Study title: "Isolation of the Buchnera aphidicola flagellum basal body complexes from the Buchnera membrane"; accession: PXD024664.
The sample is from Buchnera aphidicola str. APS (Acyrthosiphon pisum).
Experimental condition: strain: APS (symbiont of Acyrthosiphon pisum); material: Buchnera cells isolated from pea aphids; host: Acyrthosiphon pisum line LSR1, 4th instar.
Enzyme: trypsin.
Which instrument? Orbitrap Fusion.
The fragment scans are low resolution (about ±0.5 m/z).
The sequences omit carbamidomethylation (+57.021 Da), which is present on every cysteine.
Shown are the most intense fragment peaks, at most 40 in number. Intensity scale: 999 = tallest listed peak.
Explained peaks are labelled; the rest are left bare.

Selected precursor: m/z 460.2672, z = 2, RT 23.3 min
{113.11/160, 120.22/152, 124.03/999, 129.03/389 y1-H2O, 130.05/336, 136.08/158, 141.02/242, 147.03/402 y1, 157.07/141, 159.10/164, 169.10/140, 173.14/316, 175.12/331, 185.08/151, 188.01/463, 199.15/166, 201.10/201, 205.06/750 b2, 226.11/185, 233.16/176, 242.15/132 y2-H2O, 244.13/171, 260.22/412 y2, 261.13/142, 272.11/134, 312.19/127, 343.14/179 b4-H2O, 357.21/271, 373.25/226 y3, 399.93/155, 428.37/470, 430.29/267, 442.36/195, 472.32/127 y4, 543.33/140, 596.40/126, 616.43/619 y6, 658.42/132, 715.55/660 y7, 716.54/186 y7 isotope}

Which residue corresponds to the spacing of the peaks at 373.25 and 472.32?
The interval measures 99.07 and matches valine (V), residue mass 99.07.

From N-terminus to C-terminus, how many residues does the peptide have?
It contains 9 residues.

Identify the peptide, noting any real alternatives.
{"GM(ox)VGSVLLK": "99%"}

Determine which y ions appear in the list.
y1, y2, y3, y4, y6 and y7.